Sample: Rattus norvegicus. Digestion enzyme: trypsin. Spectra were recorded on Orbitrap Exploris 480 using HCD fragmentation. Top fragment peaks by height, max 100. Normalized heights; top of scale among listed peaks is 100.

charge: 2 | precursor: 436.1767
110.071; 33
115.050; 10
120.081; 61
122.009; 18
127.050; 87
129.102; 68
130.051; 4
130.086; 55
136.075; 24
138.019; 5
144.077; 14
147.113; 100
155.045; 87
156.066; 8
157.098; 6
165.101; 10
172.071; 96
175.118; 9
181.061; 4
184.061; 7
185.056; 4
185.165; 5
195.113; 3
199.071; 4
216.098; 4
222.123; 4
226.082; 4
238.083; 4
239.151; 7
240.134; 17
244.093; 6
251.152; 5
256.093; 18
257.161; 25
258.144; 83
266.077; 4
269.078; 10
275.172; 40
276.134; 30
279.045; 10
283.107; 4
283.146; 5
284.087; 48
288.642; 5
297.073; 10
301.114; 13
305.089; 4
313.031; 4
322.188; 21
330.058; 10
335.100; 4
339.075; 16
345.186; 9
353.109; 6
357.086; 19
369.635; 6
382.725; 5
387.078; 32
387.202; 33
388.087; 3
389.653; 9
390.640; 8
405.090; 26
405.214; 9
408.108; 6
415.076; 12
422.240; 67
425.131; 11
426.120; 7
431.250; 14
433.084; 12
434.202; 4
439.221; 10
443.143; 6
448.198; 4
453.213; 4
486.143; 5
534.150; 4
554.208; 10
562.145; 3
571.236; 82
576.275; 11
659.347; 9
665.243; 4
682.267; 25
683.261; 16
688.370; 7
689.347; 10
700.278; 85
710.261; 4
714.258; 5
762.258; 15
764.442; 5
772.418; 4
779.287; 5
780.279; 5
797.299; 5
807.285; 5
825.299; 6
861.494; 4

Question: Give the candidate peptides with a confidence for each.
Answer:
#1 GNEC(mmts)FQK	99%

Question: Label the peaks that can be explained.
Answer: 147.113 is y1; 275.172 is y2; 422.240 is y3; 571.236 is y4; 700.278 is y5; 172.071 is b2; 301.114 is b3; 129.102 is y1-H2O; 130.086 is y1-NH3; 257.161 is y2-H2O; 258.144 is y2-NH3; 405.214 is y3-NH3; 554.208 is y4-NH3; 682.267 is y5-H2O; 797.299 is y6-NH3; 155.045 is b2-NH3; 283.107 is b3-H2O; 284.087 is b3-NH3; 433.084 is b4-NH3; 144.077 is a2; 216.098 is internal NE-CO; 226.082 is internal NE-H2O; 244.093 is internal NE; 269.078 is internal C(mmts)F-CO; 276.134 is internal FQ; 279.045 is internal EC(mmts); 297.073 is internal C(mmts)F; 425.131 is internal C(mmts)FQ; 120.081 is Imm-F